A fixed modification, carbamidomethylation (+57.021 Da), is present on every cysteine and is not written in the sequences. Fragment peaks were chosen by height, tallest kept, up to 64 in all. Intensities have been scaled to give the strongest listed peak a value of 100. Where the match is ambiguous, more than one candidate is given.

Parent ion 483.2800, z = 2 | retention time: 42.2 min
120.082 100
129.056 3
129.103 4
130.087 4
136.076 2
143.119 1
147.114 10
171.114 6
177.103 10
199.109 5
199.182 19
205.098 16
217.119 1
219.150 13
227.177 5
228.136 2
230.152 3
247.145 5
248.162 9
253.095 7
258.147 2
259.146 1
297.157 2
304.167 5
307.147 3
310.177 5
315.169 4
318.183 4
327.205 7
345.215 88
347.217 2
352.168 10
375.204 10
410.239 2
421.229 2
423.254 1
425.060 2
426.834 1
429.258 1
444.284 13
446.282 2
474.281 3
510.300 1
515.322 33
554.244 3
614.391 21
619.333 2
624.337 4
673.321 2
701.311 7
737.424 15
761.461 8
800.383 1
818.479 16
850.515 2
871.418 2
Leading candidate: FGFVAVPTK
Est. probability: 99%
Modified residues: none
Calculated monoisotopic mass: 964.5382 Da
Precursor error: +7.5 ppm
Protein match: SUMO-conjugating enzyme UBC9 (UBE2I, P63279)
Protein positions: 22-30
Taxon: Homo sapiens
Observed mass: 964.545 Da
Labelled peaks:
120.082 100 imm F
129.056 3 ?
129.103 4 y1-18
130.087 4 y1-17
136.076 2 ?
143.119 1 int(VA-28)
147.114 10 y1
171.114 6 int(VA)
177.103 10 a2
199.109 5 int(PT)
199.182 19 ?
205.098 16 b2
217.119 1 ?
219.150 13 int(FV-28)
227.177 5 ?
228.136 2 ?
230.152 3 y2-18
247.145 5 int(FV)
248.162 9 y2
253.095 7 ?
258.147 2 ?
259.146 1 ?
297.157 2 ?
304.167 5 int(GFV)
307.147 3 ?
310.177 5 ?
315.169 4 ?
318.183 4 int(FVA)
327.205 7 y3-18
345.215 88 y3
347.217 2 ?
352.168 10 b3
375.204 10 int(GFVA)
410.239 2 ?
421.229 2 ?
423.254 1 ?
425.060 2 ?
426.834 1 ?
429.258 1 ?
444.284 13 y4
446.282 2 ?
474.281 3 ?
510.300 1 ?
515.322 33 y5
554.244 3 ?
614.391 21 y6
619.333 2 ?
624.337 4 ?
673.321 2 ?
701.311 7 ?
737.424 15 ?
761.461 8 y7
800.383 1 ?
818.479 16 y8
850.515 2 ?
871.418 2 ?

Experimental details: Organism(s): Homo sapiens. Fragmentation by HCD.